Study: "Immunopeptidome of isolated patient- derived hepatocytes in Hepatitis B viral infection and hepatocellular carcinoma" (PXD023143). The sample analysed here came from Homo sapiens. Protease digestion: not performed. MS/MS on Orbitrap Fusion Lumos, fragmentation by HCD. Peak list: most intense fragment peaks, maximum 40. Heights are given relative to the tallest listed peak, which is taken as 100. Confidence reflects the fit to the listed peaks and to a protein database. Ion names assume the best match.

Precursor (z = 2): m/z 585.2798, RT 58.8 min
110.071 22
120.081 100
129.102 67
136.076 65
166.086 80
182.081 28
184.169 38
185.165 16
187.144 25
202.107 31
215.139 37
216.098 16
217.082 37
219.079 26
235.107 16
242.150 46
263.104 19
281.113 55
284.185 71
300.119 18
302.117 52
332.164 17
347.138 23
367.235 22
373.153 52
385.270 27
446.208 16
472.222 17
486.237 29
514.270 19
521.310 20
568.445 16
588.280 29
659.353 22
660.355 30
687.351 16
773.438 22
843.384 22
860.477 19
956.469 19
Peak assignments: y1 +F = 166.086, y2 +D = 281.113, b2 +IQ = 242.150, b5 +AQM(+15.99) = 588.280, b6 +V = 687.351, y2-H2O = 263.104, a6 = 659.353, internal AQM(+15.99) = 347.138, internal AQM(+15.99)V = 446.208, immonium F = 120.081
Leading candidate: IQAQM(+15.99)VTTDF (high)
Mods: oxidation on M5
Calculated mass: 1168.5434 Da
Precursor error: +1.4 ppm
Matched intensity: 31%
Bonds covered: 5 of 9
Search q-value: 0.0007
From protein: Proteasome subunit beta type-3 (PSMB3, P49720)
Protein positions: 30-39